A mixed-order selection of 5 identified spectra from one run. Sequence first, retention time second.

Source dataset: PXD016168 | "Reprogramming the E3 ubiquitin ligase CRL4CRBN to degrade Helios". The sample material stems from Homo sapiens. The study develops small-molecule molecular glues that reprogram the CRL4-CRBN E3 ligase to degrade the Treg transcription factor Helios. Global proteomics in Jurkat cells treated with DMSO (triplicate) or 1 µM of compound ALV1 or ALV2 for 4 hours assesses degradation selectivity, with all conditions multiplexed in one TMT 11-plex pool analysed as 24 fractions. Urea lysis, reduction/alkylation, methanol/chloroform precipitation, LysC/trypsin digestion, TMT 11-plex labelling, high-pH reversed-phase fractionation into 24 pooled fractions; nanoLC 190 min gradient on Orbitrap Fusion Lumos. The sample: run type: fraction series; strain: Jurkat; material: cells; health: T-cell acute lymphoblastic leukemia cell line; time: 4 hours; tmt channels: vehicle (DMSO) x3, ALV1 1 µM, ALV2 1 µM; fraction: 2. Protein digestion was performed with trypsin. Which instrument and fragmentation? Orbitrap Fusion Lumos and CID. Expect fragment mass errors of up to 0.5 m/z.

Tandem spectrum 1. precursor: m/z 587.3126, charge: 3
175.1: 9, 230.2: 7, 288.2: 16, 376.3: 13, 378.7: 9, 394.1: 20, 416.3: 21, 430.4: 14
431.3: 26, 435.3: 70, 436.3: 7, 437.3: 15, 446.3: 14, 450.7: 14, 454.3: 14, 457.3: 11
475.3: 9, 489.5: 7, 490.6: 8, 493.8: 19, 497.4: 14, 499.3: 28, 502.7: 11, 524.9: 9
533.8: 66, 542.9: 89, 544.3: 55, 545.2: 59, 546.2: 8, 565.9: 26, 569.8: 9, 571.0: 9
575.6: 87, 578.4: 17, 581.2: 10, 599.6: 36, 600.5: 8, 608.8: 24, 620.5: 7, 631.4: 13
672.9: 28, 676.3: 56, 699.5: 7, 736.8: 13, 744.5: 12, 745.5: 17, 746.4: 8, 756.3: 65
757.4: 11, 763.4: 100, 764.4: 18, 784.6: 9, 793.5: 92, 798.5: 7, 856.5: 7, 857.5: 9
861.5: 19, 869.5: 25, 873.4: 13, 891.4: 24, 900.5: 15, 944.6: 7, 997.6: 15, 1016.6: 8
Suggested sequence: (tmt)-GGLSPDLQSMEQIR
Confidence: very strong
Peak identities: 763.4 (y6), 793.5 (b13++), 542.9 (b9++), 435.3 (b7++), 533.8 (b9-H2O++), 756.3 (b6), 545.2 (y4), 676.3 (y5), 544.3 (b4), 599.6 (b10-H2O++), 499.3 (b8++), 672.9 (b11++), 869.5 (b7), 891.4 (y7), 416.3 (y3), 764.4 (y6 iso1), 288.2 (y2), 997.6 (b8), 446.3 (y7++), 873.4 (y7-H2O), 736.8 (b12++), 757.4 (b6 iso1), 502.7 (y8++), 457.3 (b3), 784.6 (b13-H2O++), 175.1 (y1), 546.2 (y4 iso1)
Retention time: 105.3 min

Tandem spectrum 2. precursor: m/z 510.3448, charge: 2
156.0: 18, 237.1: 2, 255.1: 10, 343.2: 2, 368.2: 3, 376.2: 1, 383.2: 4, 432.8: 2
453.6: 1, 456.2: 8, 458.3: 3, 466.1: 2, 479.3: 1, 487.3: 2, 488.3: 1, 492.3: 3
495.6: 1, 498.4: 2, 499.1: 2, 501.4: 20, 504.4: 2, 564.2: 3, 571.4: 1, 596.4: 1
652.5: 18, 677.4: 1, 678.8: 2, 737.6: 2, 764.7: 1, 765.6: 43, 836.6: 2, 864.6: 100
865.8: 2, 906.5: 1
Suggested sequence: (tmt)-LLPVLVH
Confidence: very strong
Peak identities: 864.6 (b6), 765.6 (b5), 501.4 (precursor-H2O++), 156.0 (y1), 652.5 (b4), 255.1 (y2), 456.2 (b2), 368.2 (y3), 564.2 (y5), 865.8 (b6 iso1), 237.1 (y2-H2O)
Retention time: 143.7 min

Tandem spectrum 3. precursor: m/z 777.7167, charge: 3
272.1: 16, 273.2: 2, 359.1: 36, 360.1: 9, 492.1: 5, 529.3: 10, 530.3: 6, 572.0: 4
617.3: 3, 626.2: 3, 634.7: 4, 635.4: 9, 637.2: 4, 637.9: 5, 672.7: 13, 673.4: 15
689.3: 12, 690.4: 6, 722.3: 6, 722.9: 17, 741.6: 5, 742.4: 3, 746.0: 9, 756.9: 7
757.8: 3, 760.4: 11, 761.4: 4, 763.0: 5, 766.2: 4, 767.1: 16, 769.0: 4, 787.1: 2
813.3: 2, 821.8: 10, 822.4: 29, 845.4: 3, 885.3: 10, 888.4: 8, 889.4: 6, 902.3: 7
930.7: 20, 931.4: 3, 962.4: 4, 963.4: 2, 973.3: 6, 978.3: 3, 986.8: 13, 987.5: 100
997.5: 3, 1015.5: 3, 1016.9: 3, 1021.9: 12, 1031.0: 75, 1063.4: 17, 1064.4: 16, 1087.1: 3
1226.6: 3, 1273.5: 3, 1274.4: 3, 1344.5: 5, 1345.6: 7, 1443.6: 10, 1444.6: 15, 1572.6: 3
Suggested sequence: (tmt)-MMPDEETPLAVQAC(cam)GLSPR
Confidence: very strong
Peak identities: 987.5 (y9), 359.1 (y3), 930.7 (b15++), 1063.4 (b7), 272.1 (y2), 986.8 (b16++), 672.7 (b10++), 689.3 (y6), 760.4 (y7), 1443.6 (b11), 821.8 (b13++), 529.3 (y5), 360.1 (y3 iso1), 888.4 (y8), 722.3 (b11++), 889.4 (y8 iso1), 690.4 (y6 iso1), 492.1 (b2), 1344.5 (b10), 962.4 (b6), 761.4 (y7 iso1), 637.2 (b9++), 1273.5 (b9), 963.4 (b6 iso1)
Retention time: 134.9 min

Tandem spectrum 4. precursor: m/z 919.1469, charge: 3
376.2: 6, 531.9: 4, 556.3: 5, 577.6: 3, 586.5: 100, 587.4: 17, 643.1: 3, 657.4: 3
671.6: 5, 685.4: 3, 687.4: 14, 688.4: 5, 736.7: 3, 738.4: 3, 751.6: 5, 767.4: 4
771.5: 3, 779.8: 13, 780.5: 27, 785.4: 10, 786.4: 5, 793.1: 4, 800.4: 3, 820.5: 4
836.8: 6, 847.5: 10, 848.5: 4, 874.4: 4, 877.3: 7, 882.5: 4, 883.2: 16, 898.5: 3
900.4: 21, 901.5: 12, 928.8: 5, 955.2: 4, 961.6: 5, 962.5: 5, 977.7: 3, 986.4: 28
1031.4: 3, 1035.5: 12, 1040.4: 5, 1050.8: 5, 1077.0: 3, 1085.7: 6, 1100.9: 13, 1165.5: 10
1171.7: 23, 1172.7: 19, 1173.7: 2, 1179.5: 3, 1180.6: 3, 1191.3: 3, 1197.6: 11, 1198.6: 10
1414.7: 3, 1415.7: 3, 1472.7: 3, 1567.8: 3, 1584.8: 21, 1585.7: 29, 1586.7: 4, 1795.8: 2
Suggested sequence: LEAIETQDPSLGC(cam)GLPLNC(cam)TPIK(tmt)
Confidence: very strong
Peak identities: 586.5 (y3 or y8++), 986.4 (y16++), 1171.7 (y8), 1584.8 (b15), 900.4 (b8), 1172.7 (y8 iso1), 687.4 (y4), 779.8 (y12++), 1100.9 (y18++), 1035.5 (b19++), 901.5 (b8 iso1), 1197.6 (b11), 785.4 (b7), 1165.5 (y19++), 1198.6 (b11 iso1), 847.5 (y5), 376.2 (y1), 1085.7 (b20++), 671.6 (y10++), 751.6 (y11++), 928.8 (y15++), 786.4 (b7 iso1), 961.6 (y6), 556.3 (b5), 688.4 (y4 iso1), 793.1 (b15++), 767.4 (b7-H2O), 848.5 (y5 iso1), 882.5 (b8-H2O), 1415.7 (b13 iso1), 1180.6 (b11-NH3), 657.4 (b6), 1414.7 (b13), 1567.8 (b15-NH3), 643.1 (y9++)
Retention time: 158.4 min

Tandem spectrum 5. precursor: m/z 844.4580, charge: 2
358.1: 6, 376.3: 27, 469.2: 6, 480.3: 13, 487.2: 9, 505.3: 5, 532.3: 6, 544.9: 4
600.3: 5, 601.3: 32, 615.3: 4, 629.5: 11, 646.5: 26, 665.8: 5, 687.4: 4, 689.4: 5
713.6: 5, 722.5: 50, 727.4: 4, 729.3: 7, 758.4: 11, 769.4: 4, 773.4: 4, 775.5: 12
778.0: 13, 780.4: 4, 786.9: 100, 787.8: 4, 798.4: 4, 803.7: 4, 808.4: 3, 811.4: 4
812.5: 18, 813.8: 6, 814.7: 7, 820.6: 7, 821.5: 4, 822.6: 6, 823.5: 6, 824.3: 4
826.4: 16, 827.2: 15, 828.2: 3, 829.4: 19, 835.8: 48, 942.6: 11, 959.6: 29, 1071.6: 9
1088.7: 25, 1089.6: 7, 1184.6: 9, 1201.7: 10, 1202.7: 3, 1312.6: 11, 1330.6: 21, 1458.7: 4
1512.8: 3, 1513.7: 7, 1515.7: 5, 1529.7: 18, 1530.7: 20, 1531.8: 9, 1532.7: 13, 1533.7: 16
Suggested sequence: DELELELAENRK(tmt)
Confidence: very strong
Peak identities: 786.9 (y11++), 722.5 (y10++), 835.8 (precursor-H2O++), 601.3 (y8++), 959.6 (y6), 376.3 (y1), 646.5 (y3), 1088.7 (y7), 1330.6 (y9), 829.4 (y5-NH3), 480.3 (y6++), 778.0 (y11-H2O++), 775.5 (y4), 1312.6 (b11), 758.4 (y4-NH3), 942.6 (y6-NH3), 629.5 (y3-NH3), 1201.7 (y8), 487.2 (b4), 1071.6 (y7-NH3), 1184.6 (y8-NH3), 729.3 (b6), 1089.6 (y7 iso1), 358.1 (b3), 469.2 (b4-H2O), 532.3 (y2), 600.3 (b5), 544.9 (y7++), 1202.7 (y8 iso1)
Retention time: 59.9 min